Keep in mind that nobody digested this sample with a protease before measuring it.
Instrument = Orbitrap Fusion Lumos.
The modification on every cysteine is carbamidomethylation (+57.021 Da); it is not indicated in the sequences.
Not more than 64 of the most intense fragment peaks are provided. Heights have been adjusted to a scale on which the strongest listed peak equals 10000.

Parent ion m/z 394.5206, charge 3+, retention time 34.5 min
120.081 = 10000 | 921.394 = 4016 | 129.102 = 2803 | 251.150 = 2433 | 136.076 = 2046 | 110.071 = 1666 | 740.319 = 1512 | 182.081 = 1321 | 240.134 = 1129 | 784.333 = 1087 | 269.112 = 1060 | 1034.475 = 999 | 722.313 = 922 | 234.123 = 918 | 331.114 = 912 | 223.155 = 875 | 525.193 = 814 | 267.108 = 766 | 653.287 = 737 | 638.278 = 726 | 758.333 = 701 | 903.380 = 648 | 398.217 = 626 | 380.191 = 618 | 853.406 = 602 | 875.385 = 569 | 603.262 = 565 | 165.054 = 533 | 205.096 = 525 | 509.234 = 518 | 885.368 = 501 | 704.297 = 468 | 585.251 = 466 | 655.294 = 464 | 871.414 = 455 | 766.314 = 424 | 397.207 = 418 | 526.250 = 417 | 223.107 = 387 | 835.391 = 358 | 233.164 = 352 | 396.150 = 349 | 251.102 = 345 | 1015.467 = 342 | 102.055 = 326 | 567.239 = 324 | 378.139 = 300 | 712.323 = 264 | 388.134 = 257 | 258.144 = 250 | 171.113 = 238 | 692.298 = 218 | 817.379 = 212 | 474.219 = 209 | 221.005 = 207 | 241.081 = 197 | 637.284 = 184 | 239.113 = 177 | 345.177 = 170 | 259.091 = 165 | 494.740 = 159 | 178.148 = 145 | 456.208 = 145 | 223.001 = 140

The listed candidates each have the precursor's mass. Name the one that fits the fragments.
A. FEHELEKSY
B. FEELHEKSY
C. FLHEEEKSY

Option C, FLHEEEKSY.

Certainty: 99%
Peak labels:
182.081	y1
269.112	y2
397.207	y3
526.250	y4
655.294	y5
784.333	y6
921.394	y7
1034.475	y8
398.217	b3
251.102	y2-18
637.284	y5-18
903.380	y7-18
233.164	a2
223.155	internal LH-28
239.113	internal HE-28
240.134	internal EK-18
241.081	internal EE-18
251.150	internal LH
258.144	internal EK
259.091	internal EE
267.108	internal HE
345.177	internal EKS
378.139	internal HEE-18
380.191	internal LHE
388.134	internal EEE
396.150	internal HEE
474.219	internal EEKS
509.234	internal LHEE
525.193	internal HEEE
102.055	imm. E
110.071	imm. H
120.081	imm. F
136.076	imm. Y